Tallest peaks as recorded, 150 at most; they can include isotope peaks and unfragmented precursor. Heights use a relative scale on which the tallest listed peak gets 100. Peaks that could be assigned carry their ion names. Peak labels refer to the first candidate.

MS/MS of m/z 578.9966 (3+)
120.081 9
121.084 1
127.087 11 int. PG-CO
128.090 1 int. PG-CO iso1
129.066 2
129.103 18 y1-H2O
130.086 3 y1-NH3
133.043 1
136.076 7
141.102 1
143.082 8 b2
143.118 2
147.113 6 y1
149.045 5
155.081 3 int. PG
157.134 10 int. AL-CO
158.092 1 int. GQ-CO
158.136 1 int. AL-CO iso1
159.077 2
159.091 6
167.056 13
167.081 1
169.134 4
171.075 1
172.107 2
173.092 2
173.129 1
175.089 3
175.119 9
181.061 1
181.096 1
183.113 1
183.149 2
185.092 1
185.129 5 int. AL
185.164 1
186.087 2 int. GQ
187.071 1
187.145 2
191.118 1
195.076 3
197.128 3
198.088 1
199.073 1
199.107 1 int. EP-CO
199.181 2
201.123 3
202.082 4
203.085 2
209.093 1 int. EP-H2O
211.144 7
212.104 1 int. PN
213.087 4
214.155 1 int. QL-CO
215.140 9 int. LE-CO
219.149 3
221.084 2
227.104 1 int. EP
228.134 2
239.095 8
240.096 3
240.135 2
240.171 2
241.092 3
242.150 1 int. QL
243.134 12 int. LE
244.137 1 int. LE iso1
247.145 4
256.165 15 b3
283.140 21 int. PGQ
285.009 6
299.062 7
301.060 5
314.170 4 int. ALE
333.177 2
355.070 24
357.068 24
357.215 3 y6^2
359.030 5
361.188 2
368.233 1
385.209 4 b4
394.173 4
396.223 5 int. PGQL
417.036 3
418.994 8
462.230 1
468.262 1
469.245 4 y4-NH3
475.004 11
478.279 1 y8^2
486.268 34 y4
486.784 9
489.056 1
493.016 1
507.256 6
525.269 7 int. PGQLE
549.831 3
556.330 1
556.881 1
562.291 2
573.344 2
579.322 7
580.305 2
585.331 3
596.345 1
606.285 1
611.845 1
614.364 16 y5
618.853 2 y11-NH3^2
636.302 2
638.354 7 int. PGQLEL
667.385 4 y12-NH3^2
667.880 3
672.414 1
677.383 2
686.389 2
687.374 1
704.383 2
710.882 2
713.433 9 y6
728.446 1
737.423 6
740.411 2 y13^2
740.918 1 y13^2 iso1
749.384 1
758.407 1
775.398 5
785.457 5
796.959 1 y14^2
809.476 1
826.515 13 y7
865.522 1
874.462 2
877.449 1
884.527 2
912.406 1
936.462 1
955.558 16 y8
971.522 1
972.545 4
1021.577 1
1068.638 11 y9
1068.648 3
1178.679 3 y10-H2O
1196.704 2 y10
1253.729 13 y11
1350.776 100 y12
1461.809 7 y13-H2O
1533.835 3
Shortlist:
1) AALEPGQLELVKPNQK	near certain
Theoretical neutral mass: 1733.9676 Da; Explained intensity: 54%; Bond coverage: 12 of 15; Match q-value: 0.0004; Neutral mass: 1733.968 Da

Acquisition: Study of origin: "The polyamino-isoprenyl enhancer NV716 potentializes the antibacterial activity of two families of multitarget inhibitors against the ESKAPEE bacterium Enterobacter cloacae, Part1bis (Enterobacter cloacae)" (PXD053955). The sample analysed here came from Enterobacter cloacae. Recorded for this sample: strain: ATCC 23355; material: cell lysate; extract: streptavidin enrichment of click-labelled proteins. The protease used was trypsin. The mass spectrometer was Q Exactive Plus. The peak lists were processed by MaxQuant, which moves fragments of known charge to their 1+ m/z.